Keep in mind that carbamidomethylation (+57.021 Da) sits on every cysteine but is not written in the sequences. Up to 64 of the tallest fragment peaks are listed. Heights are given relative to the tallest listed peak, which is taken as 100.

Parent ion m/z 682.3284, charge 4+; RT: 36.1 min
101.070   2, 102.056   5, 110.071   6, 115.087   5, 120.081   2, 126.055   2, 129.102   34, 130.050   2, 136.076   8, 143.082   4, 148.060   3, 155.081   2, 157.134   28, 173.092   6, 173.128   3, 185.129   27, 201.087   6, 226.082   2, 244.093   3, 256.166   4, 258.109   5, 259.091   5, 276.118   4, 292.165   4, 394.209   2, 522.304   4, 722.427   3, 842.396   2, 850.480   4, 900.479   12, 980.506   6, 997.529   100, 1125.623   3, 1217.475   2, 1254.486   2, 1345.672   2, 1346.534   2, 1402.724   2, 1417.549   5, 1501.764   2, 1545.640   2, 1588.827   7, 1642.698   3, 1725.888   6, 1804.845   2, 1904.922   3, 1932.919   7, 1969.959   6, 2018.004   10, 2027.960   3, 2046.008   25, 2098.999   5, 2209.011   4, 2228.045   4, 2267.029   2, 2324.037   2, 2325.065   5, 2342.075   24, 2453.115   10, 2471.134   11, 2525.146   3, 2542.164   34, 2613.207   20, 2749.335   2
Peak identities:
- 148.060: y1 +E
- 276.118: y2 +Q
- 900.479: y8
- 997.529: y9 +P
- 1125.623: y10 +K
- 1402.724: y12 +NY
- 1588.827: y14 +SV
- 1725.888: y15 +H
- 1969.959: y17 +DE
- 2098.999: y18 +E
- 2228.045: y19 +E
- 2342.075: y20 +N
- 2471.134: y21 +E
- 2542.164: y22 +A
- 2613.207: y23 +A
- 185.129: b2 +IA
- 256.166: b3 +A
- 130.050: y1-18
- 258.109: y2-18
- 259.091: y2-17
- 980.506: y9-17
- 2325.065: y20-17
- 2453.115: y21-18
- 2525.146: y22-17
- 157.134: a2
- 115.087: AA-28 internal
- 143.082: AA internal
- 173.092: AE-28 internal
- 201.087: AE internal
- 226.082: EN-18 internal
- 244.093: EN internal
- 292.165: YK internal
- 394.209: PPAQ internal
- 522.304: PPAQK internal
- 101.070: imm(Q)
- 102.056: imm(E)
- 110.071: imm(H)
- 136.076: imm(Y)
Proposed peptides:
- IAAENEEDEHSVNYKPPAQKSIQE	99%
Modifications: none
Chemical formula: C116H180N32O44
Calculated mass: 2725.2831 Da
Share of listed intensity explained: 75%
Source protein: Rho GDP-dissociation inhibitor 1 (Arhgdia, Q99PT1)
Neutral mass: 2725.284 Da
Residues whose order the peaks leave open: D8-E9, S11-V12, N13-Y14, P17-I22

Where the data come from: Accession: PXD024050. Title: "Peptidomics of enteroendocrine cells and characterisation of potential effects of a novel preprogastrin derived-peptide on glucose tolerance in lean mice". Derived from Mus musculus. There was no protease digestion in this experiment. Spectra from Q Exactive.